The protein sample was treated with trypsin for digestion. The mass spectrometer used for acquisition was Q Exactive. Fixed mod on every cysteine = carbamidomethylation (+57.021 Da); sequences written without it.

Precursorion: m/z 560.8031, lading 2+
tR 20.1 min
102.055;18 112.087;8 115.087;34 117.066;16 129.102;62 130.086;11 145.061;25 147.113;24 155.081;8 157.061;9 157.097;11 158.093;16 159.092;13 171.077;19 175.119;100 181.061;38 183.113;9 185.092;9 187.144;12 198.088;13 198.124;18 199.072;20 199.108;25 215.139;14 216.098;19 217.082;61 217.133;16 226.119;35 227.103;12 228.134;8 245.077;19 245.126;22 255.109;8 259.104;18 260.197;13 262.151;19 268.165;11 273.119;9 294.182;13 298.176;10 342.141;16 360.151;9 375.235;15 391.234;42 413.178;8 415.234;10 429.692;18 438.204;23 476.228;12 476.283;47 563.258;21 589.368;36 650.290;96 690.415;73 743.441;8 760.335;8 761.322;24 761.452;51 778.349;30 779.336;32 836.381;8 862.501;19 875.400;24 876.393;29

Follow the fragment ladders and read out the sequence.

The precursor sits at m/z 560.8031 with charge 2+, so the neutral mass is 1119.592 Da.

Here is the y series, read from the C-terminus and starting from water plus a proton (19.018):
y1 175.119: +156.101 = R
y2 262.151: +87.032 = S
y3 375.235: +113.084 = L/I
y4 476.283: +101.048 = T
y5 589.368: +113.085 = L/I
y6 690.415: +101.047 = T
y7 761.452: +71.037 = A
y8 862.501: +101.049 = T
Step from the last y ion to MH+: 258.10 = tentatively E + E

b ions: N-terminus first, starting mass one proton (1.007):
b2 145.061: +144.054 = tentatively G + S, order unknown
b3 259.104: +114.043 = N
b4 360.151: +101.047 = T

Result: <144.054>NTATLTLSR, incomplete where a mass is shown. I and L are not distinguished.

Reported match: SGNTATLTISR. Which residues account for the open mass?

144.054 Da is SG, whose residues add up to 144.053.
Total: 1119.588 Da calculated, 1119.592 Da from the precursor.

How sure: confident
Peak annotations: 175.119 y_1; 262.151 y_2; 375.235 y_3; 476.283 y_4; 589.368 y_5; 690.415 y_6; 761.452 y_7; 862.501 y_8; 145.061 b_2; 259.104 b_3; 360.151 b_4; 158.093 y_1-NH3; 245.126 y_2-NH3; 743.441 y_7-H2O; 342.141 b_4-H2O; 413.178 b_5-H2O; 117.066 a_2; 255.109 internal GNT-H2O; 273.119 internal GNT; 112.087 R-NH3 immonium